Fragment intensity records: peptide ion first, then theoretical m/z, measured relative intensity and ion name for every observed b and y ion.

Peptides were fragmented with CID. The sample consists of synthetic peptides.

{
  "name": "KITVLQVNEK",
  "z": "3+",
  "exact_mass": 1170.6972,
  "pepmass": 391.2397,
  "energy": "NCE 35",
  "mz_values": [147.113, 242.186, 245.137, 276.155, 278.197, 309.166, 342.226, 343.234, 365.708, 415.243, 442.302, 448.782, 465.766, 489.267, 513.303, 522.308, 555.386, 617.325, 683.445, 730.409],
  "intensity_values": [3, 8, 13, 3, 30, 30, 67, 31, 14, 2, 86, 2, 5, 100, 3, 5, 43, 57, 15, 1],
  "label": ["y1", "b2", "y4^2", "y2", "b5^2", "y5^2", "b6^2", "b3", "y6^2", "y7^2", "b4", "b8^2", "y8^2", "y4", "b9^2", "y9^2", "b5", "y5", "b6", "y6"]
}

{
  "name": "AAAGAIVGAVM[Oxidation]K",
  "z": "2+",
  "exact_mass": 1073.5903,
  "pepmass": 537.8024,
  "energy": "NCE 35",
  "mz_values": [214.119, 271.140, 294.148, 342.177, 367.217, 393.217, 402.736, 431.247, 455.261, 464.254, 466.765, 502.284, 521.275, 554.330, 611.351, 620.344, 682.388, 733.428, 781.457, 804.465, 861.486, 928.492, 932.523],
  "intensity_values": [4, 8, 7, 25, 2, 11, 4, 3, 53, 28, 19, 9, 100, 74, 23, 89, 12, 51, 8, 11, 13, 22, 7],
  "label": ["b3", "b4", "y2", "b5", "y7^2", "y3", "y8^2", "y9^2", "b6", "y4", "y10^2", "y11^2", "y5", "b7", "b8", "y6", "b9", "y7", "b10", "y8", "y9", "b11", "y10"]
}

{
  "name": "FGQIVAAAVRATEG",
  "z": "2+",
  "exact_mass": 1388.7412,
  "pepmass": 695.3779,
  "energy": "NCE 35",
  "mz_values": [306.130, 333.156, 377.167, 387.709, 446.240, 472.762, 507.298, 529.304, 533.268, 542.817, 545.308, 593.341, 616.345, 621.844, 632.336, 657.862, 687.382, 703.373, 758.420, 774.410, 845.448, 857.488, 944.516, 1013.589, 1057.600, 1084.626],
  "intensity_values": [2, 21, 8, 2, 23, 10, 13, 5, 66, 12, 45, 23, 34, 6, 52, 3, 18, 48, 46, 59, 100, 49, 56, 38, 16, 21],
  "label": ["y3", "b3", "y4", "y8^2", "b4", "y10^2", "b10^2", "y11^2", "y5", "b11^2", "b5", "b12^2", "b6", "y13^2", "y6", "b13^2", "b7", "y7", "b8", "y8", "y9", "b9", "y10", "b10", "y11", "b11"]
}

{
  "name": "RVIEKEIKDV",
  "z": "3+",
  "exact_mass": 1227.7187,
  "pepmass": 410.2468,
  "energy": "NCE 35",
  "mz_values": [233.113, 256.177, 361.208, 366.219, 369.261, 378.224, 434.766, 474.292, 498.303, 498.814, 556.327, 603.335, 626.398, 731.430, 755.441, 868.525],
  "intensity_values": [11, 8, 16, 24, 76, 32, 14, 32, 81, 100, 59, 27, 27, 5, 5, 11],
  "label": ["y2", "b2", "y3", "y6^2", "b3", "b6^2", "b7^2", "y4", "b4", "b8^2", "b9^2", "y5", "b5", "y6", "b6", "b7"]
}

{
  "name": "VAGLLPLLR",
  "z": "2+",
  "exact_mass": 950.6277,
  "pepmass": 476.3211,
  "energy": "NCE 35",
  "mz_values": [171.113, 175.119, 228.134, 341.218, 391.268, 426.787, 454.302, 498.340, 611.424, 724.508, 777.523, 781.529, 852.567],
  "intensity_values": [13, 1, 9, 26, 3, 16, 58, 100, 68, 4, 2, 59, 5],
  "label": ["b2", "y1", "b3", "b4", "y7^2", "y8^2", "b5", "y4", "y5", "y6", "b8", "y7", "y8"]
}

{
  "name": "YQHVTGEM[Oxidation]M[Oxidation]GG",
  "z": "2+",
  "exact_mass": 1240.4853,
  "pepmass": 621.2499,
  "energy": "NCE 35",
  "mz_values": [280.096, 292.129, 427.132, 429.188, 475.689, 481.705, 528.257, 539.718, 555.223, 556.174, 583.734, 613.196, 629.304, 686.326, 714.243, 813.312, 815.368, 950.371, 962.404, 1109.439],
  "intensity_values": [20, 9, 50, 29, 2, 22, 64, 6, 100, 16, 47, 30, 26, 14, 66, 21, 61, 17, 49, 3],
  "label": ["y3", "b2", "y4", "b3", "y9^2", "b8^2", "b4", "y10^2", "b9^2", "y5", "b10^2", "y6", "b5", "b6", "y7", "y8", "b7", "y9", "b8", "b9"]
}

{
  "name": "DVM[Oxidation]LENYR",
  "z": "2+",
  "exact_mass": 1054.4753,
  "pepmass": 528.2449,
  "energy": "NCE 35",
  "mz_values": [175.119, 215.103, 338.182, 362.138, 421.197, 452.225, 470.731, 475.222, 581.268, 604.265, 694.352, 718.308, 841.387, 881.371],
  "intensity_values": [3, 7, 9, 23, 100, 21, 10, 16, 36, 16, 55, 9, 41, 4],
  "label": ["y1", "b2", "y2", "b3", "y6^2", "y3", "y7^2", "b4", "y4", "b5", "y5", "b6", "y6", "b7"]
}

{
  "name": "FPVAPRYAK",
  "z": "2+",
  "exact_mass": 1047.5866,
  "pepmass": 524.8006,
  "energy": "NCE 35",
  "mz_values": [218.150, 245.128, 317.687, 344.197, 353.206, 402.740, 415.234, 416.229, 451.748, 512.287, 537.314, 634.367, 668.388, 705.404, 804.473, 831.451, 901.525, 902.488],
  "intensity_values": [2, 14, 3, 9, 2, 11, 19, 4, 100, 2, 1, 37, 1, 42, 34, 1, 4, 7],
  "label": ["y2", "b2", "y5^2", "b3", "y6^2", "y7^2", "b4", "b7^2", "b8^2", "b5", "y4", "y5", "b6", "y6", "y7", "b7", "y8", "b8"]
}

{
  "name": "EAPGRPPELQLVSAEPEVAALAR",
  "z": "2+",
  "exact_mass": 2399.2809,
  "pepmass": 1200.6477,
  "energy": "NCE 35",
  "mz_values": [430.277, 501.314, 511.262, 600.383, 608.315, 644.356, 705.368, 723.391, 729.425, 783.946, 826.478, 834.410, 836.439, 848.467, 945.520, 947.495, 950.494, 955.521, 986.013, 1021.531, 1023.571, 1026.558, 1052.081, 1075.553, 1078.073, 1113.590, 1188.637, 1212.658, 1287.706, 1325.742, 1374.738, 1445.775, 1453.801, 1566.885, 1574.817, 1671.870, 1792.980, 1800.913, 1890.033],
  "intensity_values": [2, 3, 12, 20, 1, 2, 4, 2, 1, 1, 100, 13, 5, 1, 27, 4, 2, 9, 1, 5, 7, 7, 3, 4, 2, 19, 2, 9, 7, 6, 5, 10, 4, 16, 30, 1, 1, 5, 18],
  "label": ["y4", "y5", "b5", "y6", "b6", "b12^2", "b7", "b14^2", "y7", "y15^2", "y8", "b8", "b16^2", "y16^2", "y18^2", "b9", "b18^2", "y9", "b19^2", "b20^2", "y19^2", "y10", "y20^2", "b10", "b21^2", "y11", "b11", "y12", "b12", "y13", "b13", "b14", "y14", "y15", "b15", "b16", "y17", "b17", "y18"]
}

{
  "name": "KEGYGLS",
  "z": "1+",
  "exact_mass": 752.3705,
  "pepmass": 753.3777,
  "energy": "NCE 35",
  "mz_values": [258.145, 315.166, 478.230, 496.240, 535.251, 625.283, 648.335],
  "intensity_values": [9, 4, 19, 3, 9, 9, 100],
  "label": ["b2", "b3", "b4", "y5", "b5", "y6", "b6"]
}

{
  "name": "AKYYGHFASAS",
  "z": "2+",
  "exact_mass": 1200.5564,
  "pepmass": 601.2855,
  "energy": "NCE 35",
  "mz_values": [177.087, 200.139, 264.119, 335.156, 338.656, 363.203, 420.188, 434.211, 469.730, 482.225, 501.719, 513.246, 526.266, 548.764, 565.767, 583.287, 619.283, 676.305, 720.346, 839.368, 867.415, 938.452, 1002.432, 1025.484, 1096.521],
  "intensity_values": [1, 7, 2, 2, 1, 7, 2, 2, 9, 11, 2, 31, 18, 100, 12, 44, 5, 17, 18, 19, 14, 23, 49, 8, 3],
  "label": ["y2", "b2", "y3", "y4", "y7^2", "b3", "y8^2", "b7^2", "b8^2", "y5", "y9^2", "b9^2", "b4", "b10^2", "y10^2", "b5", "y6", "y7", "b6", "y8", "b7", "b8", "y9", "b9", "b10"]
}

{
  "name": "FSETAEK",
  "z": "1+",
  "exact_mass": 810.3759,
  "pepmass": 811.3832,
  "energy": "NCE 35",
  "mz_values": [235.108, 276.155, 347.193, 364.150, 448.240, 465.198, 536.235, 577.283, 664.315, 665.278],
  "intensity_values": [3, 17, 37, 10, 100, 23, 29, 34, 20, 37],
  "label": ["b2", "y2", "y3", "b3", "y4", "b4", "b5", "y5", "y6", "b6"]
}

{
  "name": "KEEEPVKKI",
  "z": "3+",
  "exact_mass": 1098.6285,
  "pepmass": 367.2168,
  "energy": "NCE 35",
  "mz_values": [292.710, 357.231, 388.292, 421.753, 486.274, 516.230],
  "intensity_values": [100, 14, 14, 7, 86, 14],
  "label": ["y5^2", "y6^2", "y3", "y7^2", "y8^2", "b4"]
}

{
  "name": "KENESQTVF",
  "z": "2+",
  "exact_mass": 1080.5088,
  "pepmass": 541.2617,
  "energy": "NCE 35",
  "mz_values": [166.086, 265.155, 366.202, 409.188, 458.722, 494.261, 501.230, 581.293, 588.262, 716.321, 817.369, 916.437],
  "intensity_values": [24, 6, 6, 12, 88, 2, 12, 4, 4, 16, 25, 100],
  "label": ["y1", "y2", "y3", "b7^2", "b8^2", "y4", "b4", "y5", "b5", "b6", "b7", "b8"]
}